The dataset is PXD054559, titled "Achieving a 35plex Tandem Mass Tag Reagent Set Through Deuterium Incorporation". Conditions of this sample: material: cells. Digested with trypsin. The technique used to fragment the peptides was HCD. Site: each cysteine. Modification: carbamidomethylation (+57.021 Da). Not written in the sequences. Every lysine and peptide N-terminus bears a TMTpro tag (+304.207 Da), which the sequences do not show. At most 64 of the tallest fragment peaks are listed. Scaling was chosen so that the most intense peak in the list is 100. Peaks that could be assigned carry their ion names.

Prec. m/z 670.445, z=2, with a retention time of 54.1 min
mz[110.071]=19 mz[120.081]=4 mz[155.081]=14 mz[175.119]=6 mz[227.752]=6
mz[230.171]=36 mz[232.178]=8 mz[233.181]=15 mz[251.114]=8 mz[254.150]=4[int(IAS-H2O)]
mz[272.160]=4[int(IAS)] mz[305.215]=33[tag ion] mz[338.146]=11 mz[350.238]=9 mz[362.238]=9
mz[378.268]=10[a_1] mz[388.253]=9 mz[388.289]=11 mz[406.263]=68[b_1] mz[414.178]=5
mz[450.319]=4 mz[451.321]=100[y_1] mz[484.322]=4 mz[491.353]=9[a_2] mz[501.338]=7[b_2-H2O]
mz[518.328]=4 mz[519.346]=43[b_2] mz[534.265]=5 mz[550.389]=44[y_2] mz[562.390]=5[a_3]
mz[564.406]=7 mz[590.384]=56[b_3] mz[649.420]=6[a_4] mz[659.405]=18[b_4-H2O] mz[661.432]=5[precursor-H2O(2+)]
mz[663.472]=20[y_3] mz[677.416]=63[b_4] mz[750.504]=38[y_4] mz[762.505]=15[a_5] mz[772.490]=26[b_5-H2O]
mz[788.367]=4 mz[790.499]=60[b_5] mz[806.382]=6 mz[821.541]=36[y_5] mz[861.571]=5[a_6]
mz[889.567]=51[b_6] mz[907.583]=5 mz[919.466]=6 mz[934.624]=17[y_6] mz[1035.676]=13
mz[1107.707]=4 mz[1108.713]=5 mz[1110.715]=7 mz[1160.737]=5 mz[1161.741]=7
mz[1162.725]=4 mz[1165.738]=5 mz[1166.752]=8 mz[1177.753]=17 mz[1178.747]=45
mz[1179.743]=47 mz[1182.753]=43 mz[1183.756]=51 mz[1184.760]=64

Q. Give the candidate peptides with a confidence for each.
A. {"TIASLVK": "99%"}